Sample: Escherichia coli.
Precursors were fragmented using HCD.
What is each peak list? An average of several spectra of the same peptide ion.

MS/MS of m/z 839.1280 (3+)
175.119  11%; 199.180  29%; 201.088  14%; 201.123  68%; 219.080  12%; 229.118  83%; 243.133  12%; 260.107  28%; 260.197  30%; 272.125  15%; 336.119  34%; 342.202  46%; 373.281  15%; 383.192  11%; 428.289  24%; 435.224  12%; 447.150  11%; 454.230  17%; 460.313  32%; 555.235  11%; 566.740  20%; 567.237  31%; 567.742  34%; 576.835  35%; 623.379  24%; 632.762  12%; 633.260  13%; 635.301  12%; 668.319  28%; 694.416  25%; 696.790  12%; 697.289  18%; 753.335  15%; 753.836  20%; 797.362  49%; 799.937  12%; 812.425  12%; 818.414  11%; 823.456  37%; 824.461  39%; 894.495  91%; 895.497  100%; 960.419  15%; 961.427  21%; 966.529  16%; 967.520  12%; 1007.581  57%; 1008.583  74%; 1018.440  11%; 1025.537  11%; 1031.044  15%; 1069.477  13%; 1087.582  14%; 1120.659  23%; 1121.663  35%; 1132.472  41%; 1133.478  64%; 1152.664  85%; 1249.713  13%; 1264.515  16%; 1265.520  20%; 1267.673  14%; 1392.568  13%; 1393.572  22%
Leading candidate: DLILEGYIAFLDPPKETTAPALK
Certainty: 0.90
Modified residues: none | Theoretical neutral mass: 2514.3621 Da | Intensity explained: 25% | Backbone bonds with an ion: 9 of 22 | Organism: Escherichia coli
Peak assignments: 201.12 a2, 229.12 b2, 260.20 y2, 342.20 b3, 428.29 y4, 576.84 y11²⁺, 799.94 y15²⁺, 966.53 y18²⁺, 1031.04 y19²⁺, 1087.58 y20²⁺, 1152.66 y11, 1267.67 y12